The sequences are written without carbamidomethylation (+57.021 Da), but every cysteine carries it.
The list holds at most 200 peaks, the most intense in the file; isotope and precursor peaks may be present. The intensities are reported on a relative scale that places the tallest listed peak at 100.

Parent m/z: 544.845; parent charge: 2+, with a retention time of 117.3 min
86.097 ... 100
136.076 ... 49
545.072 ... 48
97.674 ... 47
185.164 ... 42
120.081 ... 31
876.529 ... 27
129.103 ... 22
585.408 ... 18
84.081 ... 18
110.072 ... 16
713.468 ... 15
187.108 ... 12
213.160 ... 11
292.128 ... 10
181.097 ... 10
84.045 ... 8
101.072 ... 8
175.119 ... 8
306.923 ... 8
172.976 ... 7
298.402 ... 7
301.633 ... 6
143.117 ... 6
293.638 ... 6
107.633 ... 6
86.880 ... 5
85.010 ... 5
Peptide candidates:
  LVYQALLLR, confident, 99%
Molecular formula: C52H89N13O12 | Cleavages seen: 4 of 8 | Taxon: Leishmania tarentolae | Measured neutral mass: 1087.675 Da
Assignments:
mz,ion
84.045,imm(Q-NH3)
86.097,imm(L/I)
101.072,imm(Q)
136.076,imm(Y)
175.119,y1
185.164,a2
213.160,b2
292.128,internal YQ
585.408,y5
713.468,y6
876.529,y7

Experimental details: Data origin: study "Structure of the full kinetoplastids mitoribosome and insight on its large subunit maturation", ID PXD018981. Species listed for the study: Leishmania tarentolae and Trypanosoma cruzi cruzi. Protein cleavage by trypsin. These are HCD spectra acquired on Q Exactive.